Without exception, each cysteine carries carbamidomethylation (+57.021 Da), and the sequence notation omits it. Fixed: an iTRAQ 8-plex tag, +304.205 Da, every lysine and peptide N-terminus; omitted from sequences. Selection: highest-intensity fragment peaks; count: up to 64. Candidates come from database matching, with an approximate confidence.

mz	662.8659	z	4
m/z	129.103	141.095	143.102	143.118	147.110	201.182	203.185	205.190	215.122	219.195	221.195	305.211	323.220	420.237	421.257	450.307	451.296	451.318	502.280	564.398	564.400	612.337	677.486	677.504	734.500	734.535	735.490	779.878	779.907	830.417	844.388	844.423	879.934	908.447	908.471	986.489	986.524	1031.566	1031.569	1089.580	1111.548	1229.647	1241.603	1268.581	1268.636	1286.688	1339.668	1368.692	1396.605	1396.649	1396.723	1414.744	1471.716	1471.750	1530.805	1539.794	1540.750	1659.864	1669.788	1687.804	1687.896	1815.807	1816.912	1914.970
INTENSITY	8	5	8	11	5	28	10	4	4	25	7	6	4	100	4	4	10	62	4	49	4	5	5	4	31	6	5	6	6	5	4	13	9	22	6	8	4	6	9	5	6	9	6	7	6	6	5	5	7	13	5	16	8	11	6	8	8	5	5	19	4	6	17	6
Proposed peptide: DPNRPFPTGQGSEAGVGLLK (prob. 0.99)
Modified residues: only the fixed ones; Elemental formula: C103[13C]14H190N32[15N]2O35; Error: -7.5 ppm; Observed mass: 2647.434 Da
Assigned peaks:
* 305.211 = intact tag
* 420.237 = b1
* 451.318 = y1
* 564.400 = y2
* 677.486 = y3
* 734.500 = y4
* 779.907 = b12(2+)
* 844.423 = b13(2+)
* 879.934 = b14(2+)
* 908.447 = b15(2+)
* 986.489 = b17(2+)
* 1031.566 = b6
* 1229.647 = b8
* 1286.688 = b9
* 1396.723 = b10-H2O
* 1414.744 = b10
* 1471.750 = b11
* 1687.804 = b13
* 1914.970 = b16

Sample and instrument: The sample under study is from Arachis hypogaea. Proteomic identification and quantitation of peanut shells under different treatment conditions. Samples were iTRAQ-labelled, pooled into two multiplexed sets, and each set was separated into high-pH reversed-phase fractions analysed by LC-MS/MS. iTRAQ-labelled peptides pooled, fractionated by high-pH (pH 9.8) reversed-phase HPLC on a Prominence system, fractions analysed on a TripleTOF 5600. Sample details: run type: fraction series; material: shell; extract: high-pH reversed-phase peptide fraction; itraq channels: mixed treatment conditions. Enzyme: trypsin. Run on TripleTOF 5600.